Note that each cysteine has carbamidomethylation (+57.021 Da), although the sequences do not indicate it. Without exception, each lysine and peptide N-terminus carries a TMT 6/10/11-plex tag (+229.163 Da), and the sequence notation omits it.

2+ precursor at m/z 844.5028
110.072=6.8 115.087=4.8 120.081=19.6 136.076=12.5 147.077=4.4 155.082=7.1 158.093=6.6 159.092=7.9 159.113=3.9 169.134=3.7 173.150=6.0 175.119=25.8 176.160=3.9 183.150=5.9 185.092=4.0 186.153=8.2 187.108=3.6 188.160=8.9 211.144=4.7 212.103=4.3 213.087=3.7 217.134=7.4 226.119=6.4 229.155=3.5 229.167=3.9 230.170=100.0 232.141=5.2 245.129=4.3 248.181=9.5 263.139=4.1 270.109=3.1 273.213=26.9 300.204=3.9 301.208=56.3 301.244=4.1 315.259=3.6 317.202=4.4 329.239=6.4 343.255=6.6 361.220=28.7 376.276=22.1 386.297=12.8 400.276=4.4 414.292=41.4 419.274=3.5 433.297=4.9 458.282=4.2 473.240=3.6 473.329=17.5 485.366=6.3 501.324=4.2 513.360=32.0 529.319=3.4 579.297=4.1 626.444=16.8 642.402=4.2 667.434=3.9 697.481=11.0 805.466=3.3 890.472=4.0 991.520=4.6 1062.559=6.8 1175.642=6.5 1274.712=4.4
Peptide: AIVLATGPFLDSVR (99%)
Modified residues: only the fixed ones; Theoretical neutral mass: 1686.9871 Da; Bond coverage: 8 of 13; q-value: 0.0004; Protein match: glycerol-3-phosphate dehydrogenase (EHUX00137_LOCUS46373, A0A7S3TYD4); Protein positions: 329-342; Observed mass: 1686.991 Da; Residues whose order the peaks leave open: G7-D11, S12-V13
Fragment annotation:
tag ion	230.170
b1	301.208
b2	414.292
b3	513.360
y3	361.220
a1	273.213
y1	175.119
immonium F	120.081
b4	626.444
a2	386.297
b5	697.481
int(PF-CO)	217.134
int(GP)	155.082
y10	1062.559
y1-NH3	158.093
y11	1175.642
a3	485.366
y9	991.520
y12	1274.712
int(PF)	245.129
y8	890.472
int(SV-CO)	159.113
int(PFLD)	473.240
int(SV)	187.108

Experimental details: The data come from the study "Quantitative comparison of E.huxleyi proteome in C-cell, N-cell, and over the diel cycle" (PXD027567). The biological source of the sample is Emiliania huxleyi. Quantitative TMT proteomics of whole-cell Emiliania huxleyi proteome over a 24 hour light/dark cycle, and comparing calcifying C-cells with non-calcifying N-cells. The design samples time points across the diel cycle. For digestion, trypsin was used. Measured on Q Exactive HF (HCD).